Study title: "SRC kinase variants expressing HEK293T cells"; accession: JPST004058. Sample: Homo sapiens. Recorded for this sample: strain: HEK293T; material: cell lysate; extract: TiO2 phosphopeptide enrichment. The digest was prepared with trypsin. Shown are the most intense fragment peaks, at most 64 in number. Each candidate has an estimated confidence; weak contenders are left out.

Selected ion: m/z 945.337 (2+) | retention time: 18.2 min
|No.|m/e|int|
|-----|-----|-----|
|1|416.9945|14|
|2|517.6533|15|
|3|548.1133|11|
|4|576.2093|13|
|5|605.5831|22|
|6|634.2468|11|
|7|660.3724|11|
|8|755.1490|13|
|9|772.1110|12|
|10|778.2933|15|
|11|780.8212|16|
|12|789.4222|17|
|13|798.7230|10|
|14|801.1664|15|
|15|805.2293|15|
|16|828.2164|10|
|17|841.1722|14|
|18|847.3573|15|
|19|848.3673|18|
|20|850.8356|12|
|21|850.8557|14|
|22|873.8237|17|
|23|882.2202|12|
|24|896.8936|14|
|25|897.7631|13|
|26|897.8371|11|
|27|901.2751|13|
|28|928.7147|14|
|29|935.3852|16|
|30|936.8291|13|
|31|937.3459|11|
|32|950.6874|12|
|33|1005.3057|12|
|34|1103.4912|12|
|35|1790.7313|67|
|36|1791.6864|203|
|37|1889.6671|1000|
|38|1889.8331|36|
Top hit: (-17.03)-QGPPC(+57.02)S(+79.97)DS(+79.97)EEEVERK
Conf.: uncertain
Next best: -
Precursor neutral mass: 1888.659 Da
Annotation:
y5 660.3724
y6 789.4222
b7 805.2293
p-NH3^2 936.8291
p 1889.6671